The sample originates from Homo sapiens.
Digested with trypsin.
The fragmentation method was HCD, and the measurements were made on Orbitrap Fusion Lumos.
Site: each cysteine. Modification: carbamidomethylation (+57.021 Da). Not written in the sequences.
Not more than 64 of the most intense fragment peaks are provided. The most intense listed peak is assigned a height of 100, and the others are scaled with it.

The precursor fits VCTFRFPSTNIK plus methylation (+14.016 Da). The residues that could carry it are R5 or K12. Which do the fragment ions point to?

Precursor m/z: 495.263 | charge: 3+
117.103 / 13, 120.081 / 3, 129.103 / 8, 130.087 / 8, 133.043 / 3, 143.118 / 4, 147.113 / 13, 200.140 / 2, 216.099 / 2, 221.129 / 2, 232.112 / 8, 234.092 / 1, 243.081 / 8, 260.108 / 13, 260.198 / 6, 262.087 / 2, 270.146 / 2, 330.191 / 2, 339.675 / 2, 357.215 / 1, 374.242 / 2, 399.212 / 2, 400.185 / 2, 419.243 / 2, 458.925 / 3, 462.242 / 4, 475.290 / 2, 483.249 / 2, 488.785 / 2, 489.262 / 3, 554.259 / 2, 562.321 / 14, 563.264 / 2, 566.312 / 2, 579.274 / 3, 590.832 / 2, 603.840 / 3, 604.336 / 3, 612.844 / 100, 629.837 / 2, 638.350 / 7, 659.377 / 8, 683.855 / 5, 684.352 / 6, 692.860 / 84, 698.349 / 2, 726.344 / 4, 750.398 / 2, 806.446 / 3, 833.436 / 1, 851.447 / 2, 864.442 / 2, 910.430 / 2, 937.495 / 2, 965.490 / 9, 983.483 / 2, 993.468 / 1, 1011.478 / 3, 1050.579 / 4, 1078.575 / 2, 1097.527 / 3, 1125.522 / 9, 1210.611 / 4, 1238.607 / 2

y1 at 147.113, y2 at 260.198 and y6 at 659.377: consistent with R5, not with K12. Site assignment: R5 (VCTFR(me)FPSTNIK).

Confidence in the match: 90%
Ion assignments:
m/z 120.081: imm(F)
m/z 129.103: y1-H2O
m/z 130.087: y1-NH3
m/z 133.043: imm(C(cam))
m/z 147.113: y1
m/z 216.099: internal TN
m/z 232.112: a2
m/z 234.092: internal CT-CO
m/z 260.108: b2
m/z 260.198: y2
m/z 262.087: internal CT
m/z 330.191: y6^2
m/z 339.675: b5^2
m/z 357.215: y3-NH3
m/z 374.242: y3
m/z 400.185: internal PSTN
m/z 419.243: internal TFR(me)
m/z 462.242: y11^3
m/z 475.290: y4
m/z 488.785: y8^2
m/z 489.262: precursor-H2O^3
m/z 562.321: y5
m/z 566.312: internal TFR(me)F
m/z 579.274: internal CTFR(me)
m/z 603.840: y10-H2O^2
m/z 604.336: y10-NH3^2
m/z 612.844: y10^2
m/z 659.377: y6
m/z 683.855: y11-H2O^2
m/z 684.352: y11-NH3^2
m/z 692.860: y11^2
m/z 806.446: y7